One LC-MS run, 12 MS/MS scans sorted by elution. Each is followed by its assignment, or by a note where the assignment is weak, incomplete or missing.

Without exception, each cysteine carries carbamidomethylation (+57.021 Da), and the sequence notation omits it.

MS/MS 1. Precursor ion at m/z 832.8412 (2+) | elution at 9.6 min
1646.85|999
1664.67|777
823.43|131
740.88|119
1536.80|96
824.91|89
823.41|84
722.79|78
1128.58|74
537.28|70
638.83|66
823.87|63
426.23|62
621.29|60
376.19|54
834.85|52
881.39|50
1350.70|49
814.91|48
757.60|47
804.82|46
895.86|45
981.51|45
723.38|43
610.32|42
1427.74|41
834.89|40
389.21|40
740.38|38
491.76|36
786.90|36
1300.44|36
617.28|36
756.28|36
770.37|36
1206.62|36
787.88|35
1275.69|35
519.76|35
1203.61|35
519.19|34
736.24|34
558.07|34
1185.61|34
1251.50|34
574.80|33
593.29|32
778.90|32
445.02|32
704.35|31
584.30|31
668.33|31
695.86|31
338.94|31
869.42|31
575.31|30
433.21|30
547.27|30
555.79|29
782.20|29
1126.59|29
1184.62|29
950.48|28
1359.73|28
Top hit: GYGGGDGGYGGGGGYGGGSR, toss-up, 60%
Fragment assignments: {"y4": 376.19, "y5": 433.21, "y18^2": 722.79, "y11": 881.39, "precursor": 1664.67}

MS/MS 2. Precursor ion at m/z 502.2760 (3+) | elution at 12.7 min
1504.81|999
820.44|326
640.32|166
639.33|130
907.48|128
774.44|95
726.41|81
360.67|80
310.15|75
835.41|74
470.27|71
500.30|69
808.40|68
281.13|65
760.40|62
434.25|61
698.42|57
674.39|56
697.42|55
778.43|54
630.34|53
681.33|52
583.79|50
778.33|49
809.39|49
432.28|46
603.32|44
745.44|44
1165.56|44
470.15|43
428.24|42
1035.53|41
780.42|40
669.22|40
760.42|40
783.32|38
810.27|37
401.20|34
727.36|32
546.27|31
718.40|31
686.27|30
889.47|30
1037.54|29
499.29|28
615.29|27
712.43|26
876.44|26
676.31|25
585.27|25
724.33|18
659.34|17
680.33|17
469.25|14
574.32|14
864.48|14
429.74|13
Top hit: VKIEQVQFKDDR, very likely, 90%
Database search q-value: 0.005
Fragment assignments: {"y10^2": 639.33, "y5": 680.33, "b6": 697.42, "y6": 808.40, "y7-H2O": 889.47, "y7": 907.48, "y8": 1035.53, "precursor": 1504.81}

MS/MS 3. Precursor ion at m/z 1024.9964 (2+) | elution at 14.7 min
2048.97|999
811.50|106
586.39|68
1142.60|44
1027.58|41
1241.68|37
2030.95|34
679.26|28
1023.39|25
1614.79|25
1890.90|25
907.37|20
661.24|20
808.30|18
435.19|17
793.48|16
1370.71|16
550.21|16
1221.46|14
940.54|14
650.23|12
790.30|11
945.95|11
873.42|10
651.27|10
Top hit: SAFEDEEVDSEPQPITKK, very likely, 90%
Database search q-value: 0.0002
Fragment assignments: {"b4": 435.19, "b5": 550.21, "y5": 586.39, "b6-H2O": 661.24, "b6": 679.26, "b7-H2O": 790.30, "y7-H2O": 793.48, "b7": 808.30, "y7": 811.50, "b8": 907.37, "y8": 940.54, "y16^2": 945.95, "y9": 1027.58, "y10": 1142.60, "y11": 1241.68, "y12": 1370.71, "y14": 1614.79, "y16": 1890.90, "precursor": 2048.97}

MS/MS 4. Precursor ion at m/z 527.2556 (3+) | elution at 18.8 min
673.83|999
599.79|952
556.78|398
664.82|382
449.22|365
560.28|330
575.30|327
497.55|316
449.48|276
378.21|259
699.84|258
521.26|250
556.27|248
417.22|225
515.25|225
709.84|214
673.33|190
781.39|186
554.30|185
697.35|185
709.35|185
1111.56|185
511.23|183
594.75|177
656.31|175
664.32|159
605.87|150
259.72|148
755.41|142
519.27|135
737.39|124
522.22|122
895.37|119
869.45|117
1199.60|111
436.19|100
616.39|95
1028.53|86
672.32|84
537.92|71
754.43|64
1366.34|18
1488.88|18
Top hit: YAFSGGQDSIELHR, very likely, 90%
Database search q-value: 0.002
Fragment assignments: {"precursor-H2O^3": 521.26, "y4": 554.30, "y10^2": 556.27, "y11^2": 599.79, "y12-H2O^2": 664.32, "y12-NH3^2": 664.82, "y12^2": 673.33, "y13-H2O^2": 699.84, "y6-NH3": 737.39, "y6": 754.43, "y7": 869.45, "b9-H2O": 895.37, "y10": 1111.56}

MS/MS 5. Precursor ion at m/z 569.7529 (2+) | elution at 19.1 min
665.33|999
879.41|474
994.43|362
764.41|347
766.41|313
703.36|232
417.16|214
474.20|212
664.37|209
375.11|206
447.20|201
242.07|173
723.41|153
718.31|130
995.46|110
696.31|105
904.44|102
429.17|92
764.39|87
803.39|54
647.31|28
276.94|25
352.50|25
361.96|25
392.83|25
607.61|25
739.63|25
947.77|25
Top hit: GSDDVFLDDR, very likely, 90%
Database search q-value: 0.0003
Fragment assignments: {"b3-H2O": 242.07, "b4": 375.11, "internal-SDDV": 417.16, "y5-H2O": 647.31, "y5": 665.33, "y6": 764.39, "y7": 879.41, "y8": 994.43}

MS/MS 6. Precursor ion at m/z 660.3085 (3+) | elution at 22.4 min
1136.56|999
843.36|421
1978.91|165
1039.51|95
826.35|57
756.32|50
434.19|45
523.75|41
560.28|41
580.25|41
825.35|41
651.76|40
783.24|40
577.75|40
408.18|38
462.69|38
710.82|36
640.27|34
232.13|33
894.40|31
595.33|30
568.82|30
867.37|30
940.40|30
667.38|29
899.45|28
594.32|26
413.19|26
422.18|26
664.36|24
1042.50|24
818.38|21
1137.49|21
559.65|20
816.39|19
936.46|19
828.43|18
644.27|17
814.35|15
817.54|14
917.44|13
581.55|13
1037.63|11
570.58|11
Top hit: RPTNDDGSPPDYAAEFVK, very likely, 90%
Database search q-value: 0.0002
Protein: 5-oxoprolinase (LOC107803589, A0A1S4B1K7)
Fragment assignments: {"b8^2": 422.18, "y10-NH3^2": 560.28, "y6": 664.36, "b7": 756.32, "b8-H2O": 825.35, "b8": 843.36, "b16^2": 867.37, "b9": 940.40, "y9": 1039.51, "y10": 1136.56, "precursor": 1978.91}

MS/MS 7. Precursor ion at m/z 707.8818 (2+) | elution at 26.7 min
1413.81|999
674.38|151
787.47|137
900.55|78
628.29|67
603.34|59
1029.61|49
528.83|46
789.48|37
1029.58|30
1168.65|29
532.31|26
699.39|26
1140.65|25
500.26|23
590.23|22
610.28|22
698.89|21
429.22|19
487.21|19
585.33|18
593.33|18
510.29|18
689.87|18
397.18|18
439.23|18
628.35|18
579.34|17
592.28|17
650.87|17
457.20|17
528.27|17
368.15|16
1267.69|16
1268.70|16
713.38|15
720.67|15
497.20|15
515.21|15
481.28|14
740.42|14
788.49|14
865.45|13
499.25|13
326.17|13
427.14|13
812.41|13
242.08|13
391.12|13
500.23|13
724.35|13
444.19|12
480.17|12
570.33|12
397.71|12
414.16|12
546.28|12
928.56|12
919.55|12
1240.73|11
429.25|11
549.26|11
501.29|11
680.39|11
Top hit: EGAQEIIAATAAAAK, near certain, 99%
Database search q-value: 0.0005
Fragment assignments: {"b4-H2O": 368.15, "a5": 487.21, "b5-H2O": 497.20, "b5": 515.21, "y6": 532.31, "y12-H2O^2": 570.33, "y12^2": 579.34, "y7-H2O": 585.33, "y7": 603.34, "b6-H2O": 610.28, "b6": 628.29, "y8": 674.38, "precursor-H2O^2": 698.89, "precursor-H2O^2 isotope": 699.39, "b7-NH3": 724.35, "y9": 787.47, "b8": 812.41, "b9-H2O": 865.45, "y10": 900.55, "y11": 1029.61, "y12-NH3": 1140.65, "y14-H2O": 1267.69, "y14-NH3": 1268.70}

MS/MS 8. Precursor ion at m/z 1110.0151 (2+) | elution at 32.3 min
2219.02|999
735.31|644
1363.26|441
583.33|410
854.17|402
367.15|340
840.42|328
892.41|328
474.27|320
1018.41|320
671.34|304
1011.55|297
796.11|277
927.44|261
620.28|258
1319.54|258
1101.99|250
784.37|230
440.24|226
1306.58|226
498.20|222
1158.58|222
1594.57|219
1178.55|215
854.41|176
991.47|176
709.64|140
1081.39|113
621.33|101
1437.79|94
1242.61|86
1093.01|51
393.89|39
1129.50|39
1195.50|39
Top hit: NVQQLDSQEISEIDDAMQR, very likely, 90%
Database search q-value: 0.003
Protein: Titin isoform X1 (LOC107827382, A0A1S4D973)
Fragment assignments: {"b5": 583.33, "y5": 620.28, "y6": 735.31, "b11": 1242.61, "y11": 1306.58}

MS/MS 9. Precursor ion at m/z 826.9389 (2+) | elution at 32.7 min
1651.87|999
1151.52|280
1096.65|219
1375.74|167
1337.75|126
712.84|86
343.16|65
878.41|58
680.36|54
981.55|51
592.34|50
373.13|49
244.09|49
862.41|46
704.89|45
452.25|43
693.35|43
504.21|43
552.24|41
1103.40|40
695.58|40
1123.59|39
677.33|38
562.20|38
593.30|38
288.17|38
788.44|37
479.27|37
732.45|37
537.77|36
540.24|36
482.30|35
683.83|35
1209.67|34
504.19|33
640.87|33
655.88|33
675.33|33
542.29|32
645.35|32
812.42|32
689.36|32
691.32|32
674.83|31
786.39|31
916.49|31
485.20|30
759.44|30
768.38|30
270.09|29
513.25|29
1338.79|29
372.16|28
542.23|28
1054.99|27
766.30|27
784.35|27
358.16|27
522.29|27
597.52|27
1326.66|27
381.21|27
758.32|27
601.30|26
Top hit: [Acetyl]-GSEGPSPVIVHVTGFK, very likely, 90%
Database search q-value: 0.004
Protein: Uncharacterized protein LOC104212983 (LOC104212983, A0A1U7V6Q5)
Fragment assignments: {"b4": 373.13, "y4": 452.25, "y11^2": 592.34, "b12^2": 601.30, "y12^2": 640.87, "b14^2": 680.36, "y10": 1096.65, "y13": 1337.75}

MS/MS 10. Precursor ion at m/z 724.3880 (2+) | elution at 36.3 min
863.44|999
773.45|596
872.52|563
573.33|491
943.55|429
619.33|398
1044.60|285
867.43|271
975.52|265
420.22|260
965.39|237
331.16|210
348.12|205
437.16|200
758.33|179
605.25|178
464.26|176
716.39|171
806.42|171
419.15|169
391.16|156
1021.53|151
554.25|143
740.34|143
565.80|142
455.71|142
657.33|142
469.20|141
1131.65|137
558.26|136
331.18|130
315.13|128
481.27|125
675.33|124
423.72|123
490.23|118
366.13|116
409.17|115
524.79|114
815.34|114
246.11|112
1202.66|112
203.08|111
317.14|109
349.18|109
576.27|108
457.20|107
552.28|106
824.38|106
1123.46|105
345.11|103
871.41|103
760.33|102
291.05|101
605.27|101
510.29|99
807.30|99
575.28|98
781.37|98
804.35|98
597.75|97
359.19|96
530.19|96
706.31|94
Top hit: SSAASTAVSIVDAIR, near certain, 99%
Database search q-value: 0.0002
Fragment assignments: {"b3": 246.11, "b4": 317.14, "internal-AAST": 331.16, "internal-STAV": 359.19, "b7-H2O": 558.26, "y5": 573.33, "b7": 576.27, "b8-H2O": 657.33, "b8": 675.33, "y7": 773.45, "y8": 872.52, "y9": 943.55, "y10": 1044.60, "y11": 1131.65, "y12": 1202.66}

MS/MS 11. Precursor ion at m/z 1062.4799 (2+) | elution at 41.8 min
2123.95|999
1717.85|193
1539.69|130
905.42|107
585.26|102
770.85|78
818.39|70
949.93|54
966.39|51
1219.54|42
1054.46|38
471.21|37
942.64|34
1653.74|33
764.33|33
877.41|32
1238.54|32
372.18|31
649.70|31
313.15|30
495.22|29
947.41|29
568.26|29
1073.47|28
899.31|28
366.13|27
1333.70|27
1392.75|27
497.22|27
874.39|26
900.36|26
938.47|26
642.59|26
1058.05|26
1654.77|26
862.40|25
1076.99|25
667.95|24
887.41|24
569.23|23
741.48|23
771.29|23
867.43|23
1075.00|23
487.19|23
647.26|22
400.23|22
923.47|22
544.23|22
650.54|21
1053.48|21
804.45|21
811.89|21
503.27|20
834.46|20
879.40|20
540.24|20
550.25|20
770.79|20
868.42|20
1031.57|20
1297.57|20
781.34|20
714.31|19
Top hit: GPASSANPFGDAFSGPEMWAK, very likely, 90%
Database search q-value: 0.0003
Fragment assignments: {"b4": 313.15, "b6": 471.21, "b7": 585.26, "y7": 818.39, "y8-H2O": 887.41, "y8": 905.42, "y18^2": 949.93, "precursor-H2O^2": 1053.48, "b12-H2O": 1054.46, "b13": 1219.54, "y11": 1238.54, "y14": 1539.69, "y15": 1653.74, "precursor": 2123.95}

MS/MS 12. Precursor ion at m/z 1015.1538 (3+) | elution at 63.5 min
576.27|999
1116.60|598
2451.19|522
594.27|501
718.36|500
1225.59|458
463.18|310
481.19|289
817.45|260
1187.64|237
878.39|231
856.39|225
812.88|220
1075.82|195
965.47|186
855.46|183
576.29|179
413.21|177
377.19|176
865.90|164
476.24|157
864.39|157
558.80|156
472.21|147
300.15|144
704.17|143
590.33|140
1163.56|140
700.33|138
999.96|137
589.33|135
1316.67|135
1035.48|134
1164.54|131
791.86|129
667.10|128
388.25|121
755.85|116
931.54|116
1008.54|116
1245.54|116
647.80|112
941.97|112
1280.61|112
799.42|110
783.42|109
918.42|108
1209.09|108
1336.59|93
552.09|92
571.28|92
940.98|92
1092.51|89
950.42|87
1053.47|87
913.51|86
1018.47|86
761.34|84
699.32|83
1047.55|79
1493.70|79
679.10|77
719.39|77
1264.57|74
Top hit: TEYSIPDASSIQAFMSQAADLVELVDSR, very likely, 90%
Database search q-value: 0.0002
Fragment assignments: {"b4-H2O": 463.18, "y4": 476.24, "b4": 481.19, "y10^2": 558.80, "b5-H2O": 576.27, "y5": 589.33, "b5": 594.27, "y6": 718.36, "y7-H2O": 799.42, "y7": 817.45, "y8-NH3": 913.51, "y10": 1116.60, "b11": 1164.54, "y11": 1187.64, "y23^2": 1225.59, "y25-H2O^2": 1316.67, "b14-NH3": 1493.70}

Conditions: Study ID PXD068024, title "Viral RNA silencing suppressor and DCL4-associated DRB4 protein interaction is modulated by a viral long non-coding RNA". Origin (species): Nicotiana benthamiana. Agroinfiltrated leaves; biotin 200 µM for 6 h; RIPA lysis, desalting, streptavidin bead enrichment, on-bead trypsin digestion; nanoElute 2 with timsTOF Pro 2, DDA. Anti-Flag immunoprecipitation runs on Q Exactive Plus. Sample conditions: material: leaf; treatment: TurboID-EYFP-p14 (bait); extract: streptavidin enrichment of biotinylated proteins; dose: 200 µM biotin; time: 40 h post-infiltration plus 6 h biotin; method: timsTOF Pro 2, DDA. Enzyme: trypsin.